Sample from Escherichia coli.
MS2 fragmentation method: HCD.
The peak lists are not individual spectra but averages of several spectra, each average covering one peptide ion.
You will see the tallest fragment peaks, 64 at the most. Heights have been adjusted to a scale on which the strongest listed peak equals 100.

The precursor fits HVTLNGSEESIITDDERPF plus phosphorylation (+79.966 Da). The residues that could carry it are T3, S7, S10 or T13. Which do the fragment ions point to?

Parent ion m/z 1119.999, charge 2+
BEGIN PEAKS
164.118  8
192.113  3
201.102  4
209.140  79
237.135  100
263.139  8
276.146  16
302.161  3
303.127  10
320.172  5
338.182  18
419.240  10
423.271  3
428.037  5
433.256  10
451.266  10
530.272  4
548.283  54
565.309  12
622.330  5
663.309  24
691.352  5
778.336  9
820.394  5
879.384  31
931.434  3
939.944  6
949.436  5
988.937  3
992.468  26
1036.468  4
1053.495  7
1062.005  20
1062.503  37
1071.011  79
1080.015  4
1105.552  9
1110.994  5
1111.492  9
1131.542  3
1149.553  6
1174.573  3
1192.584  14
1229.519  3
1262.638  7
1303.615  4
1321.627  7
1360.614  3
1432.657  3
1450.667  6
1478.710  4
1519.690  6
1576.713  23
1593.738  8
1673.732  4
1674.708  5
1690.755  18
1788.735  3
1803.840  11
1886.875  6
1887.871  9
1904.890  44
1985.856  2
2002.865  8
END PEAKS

The modified site is S7, giving HVTLNGS[Phospho]EESIITDDERPF. Putting the modification on S7 matches y10 at 1192.584, y11 at 1321.627 and y12 at 1450.667; putting it on S10 does not. S7 accounts for b3 at 338.182, b4 at 451.266 and b5 at 565.309, which T3 cannot do. Putting the modification on S7 matches y7 at 879.384, y8 at 992.468 and y10 at 1192.584; putting it on T13 does not.

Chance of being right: 99%
Peak identities: 263.139 y2, 419.240 y3, 548.283 y4, 663.309 y5, 778.336 y6, 879.384 y7, 992.468 y8, 1105.552 y9, 1192.584 y10, 1321.627 y11, 1450.667 y12, 1788.735 y15, 2002.865 y17, 237.135 b2, 338.182 b3, 451.266 b4, 565.309 b5, 622.330 b6, 1360.614 b12, 988.937 b17(2+), 530.272 y4-18, 1174.573 y10-18, 1303.615 y11-18, 1432.657 y12-18, 1519.690 y13-98, 1690.755 y15-98, 1803.840 y16-98, 1904.890 y17-98, 320.172 b3-18, 433.256 b4-18, 691.352 b7-98, 820.394 b8-98, 949.436 b9-98, 1036.468 b10-98, 1149.553 b11-98, 1229.519 b11-18, 1262.638 b12-98, 1478.710 b14-98, 1593.738 b15-98, 939.944 b17-98(2+), 209.140 a2, 423.271 a4, 1071.011 precursor-98(2+), 1110.994 precursor-18(2+), 1111.492 precursor-17(2+)